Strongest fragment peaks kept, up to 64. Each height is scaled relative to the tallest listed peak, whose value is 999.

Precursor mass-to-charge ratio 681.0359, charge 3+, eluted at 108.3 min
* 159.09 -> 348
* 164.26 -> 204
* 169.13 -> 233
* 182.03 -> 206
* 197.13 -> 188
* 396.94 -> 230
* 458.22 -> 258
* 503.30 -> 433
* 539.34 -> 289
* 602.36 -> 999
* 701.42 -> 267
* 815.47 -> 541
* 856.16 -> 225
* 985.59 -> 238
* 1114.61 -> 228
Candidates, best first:
* SGPVVAMVWEGLNVVK(ac)TGR | 0.90
Modified residues: acetylation on K16
Calculated monoisotopic mass: 2040.0826 Da
Mass error: +1.6 ppm
Bond coverage: 6 of 18
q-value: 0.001
Peptide ends: one end was not made by the enzyme
Fragment ions: {"503.30": "y4", "602.36": "y5 +V", "701.42": "y6 +V", "815.47": "y7 +N", "985.59": "y9 +GL", "1114.61": "y10 +E", "197.13": "int(PV)", "159.09": "W immonium"}

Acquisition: The origin of the sample is Homo sapiens. Sample conditions: strain: SGBS; material: differentiating adipocytes (cells); treatment: adipogenic differentiation; extract: acetyl-lysine immunoaffinity enriched peptides. Digestion enzyme: trypsin. Instrument for these spectra: Q Exactive HF.